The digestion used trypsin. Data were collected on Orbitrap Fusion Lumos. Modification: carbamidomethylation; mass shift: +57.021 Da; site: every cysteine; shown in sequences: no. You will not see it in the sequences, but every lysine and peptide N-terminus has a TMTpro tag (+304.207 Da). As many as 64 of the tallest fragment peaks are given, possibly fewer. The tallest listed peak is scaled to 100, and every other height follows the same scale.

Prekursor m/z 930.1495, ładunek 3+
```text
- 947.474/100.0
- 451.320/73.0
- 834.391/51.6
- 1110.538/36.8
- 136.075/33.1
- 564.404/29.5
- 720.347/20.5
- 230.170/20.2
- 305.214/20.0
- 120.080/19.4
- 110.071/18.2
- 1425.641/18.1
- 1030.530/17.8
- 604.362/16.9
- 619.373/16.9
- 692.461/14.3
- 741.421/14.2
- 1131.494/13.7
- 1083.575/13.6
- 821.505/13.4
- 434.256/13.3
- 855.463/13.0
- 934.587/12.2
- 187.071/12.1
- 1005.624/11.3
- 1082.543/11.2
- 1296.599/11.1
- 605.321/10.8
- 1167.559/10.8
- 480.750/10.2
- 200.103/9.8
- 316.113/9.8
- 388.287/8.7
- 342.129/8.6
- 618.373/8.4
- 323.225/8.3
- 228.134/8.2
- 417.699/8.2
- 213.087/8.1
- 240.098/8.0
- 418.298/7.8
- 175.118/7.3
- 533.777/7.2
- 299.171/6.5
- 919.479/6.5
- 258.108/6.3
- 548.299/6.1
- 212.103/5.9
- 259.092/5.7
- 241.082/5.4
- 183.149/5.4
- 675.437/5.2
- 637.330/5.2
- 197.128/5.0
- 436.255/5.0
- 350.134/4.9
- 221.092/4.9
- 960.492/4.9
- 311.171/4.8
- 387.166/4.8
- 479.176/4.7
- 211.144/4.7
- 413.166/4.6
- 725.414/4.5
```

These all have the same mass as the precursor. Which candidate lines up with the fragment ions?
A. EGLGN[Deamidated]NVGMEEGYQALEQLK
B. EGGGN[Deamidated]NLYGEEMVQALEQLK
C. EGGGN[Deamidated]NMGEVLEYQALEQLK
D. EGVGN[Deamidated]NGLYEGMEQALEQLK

B, namely EGGGN[Deamidated]NLYGEEMVQALEQLK. Number of matched b and y ions: 8 for A, 16 for B, 11 for C and 7 for D.

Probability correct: 95%
Marked peaks:
| m/z | ion |
|---|---|
| 947.474 | b7 |
| 451.320 | y1 |
| 834.391 | b6 |
| 1110.538 | b8 |
| 136.075 | imm Y |
| 564.404 | y2 |
| 720.347 | b5 |
| 305.214 | whole tag |
| 1425.641 | b11 |
| 692.461 | y3 |
| 821.505 | y4 |
| 434.256 | b1 |
| 934.587 | y5 |
| 187.071 | int. GE |
| 1005.624 | y6 |
| 1082.543 | a8 |
| 1296.599 | b10 |
| 605.321 | b4 |
| 1167.559 | b9 |
| 200.103 | int. QA |
| 316.113 | int. GEE |
| 228.134 | int. NL |
| 240.098 | int. EQ-H2O |
| 299.171 | int. VQA |
| 919.479 | a7 |
| 258.108 | int. EQ |
| 548.299 | b3 |
| 259.092 | int. EE |
| 241.082 | int. EE-H2O |
| 675.437 | y3-NH3 |
| 350.134 | int. YGE |
| 221.092 | int. YG |
| 479.176 | int. YGEE |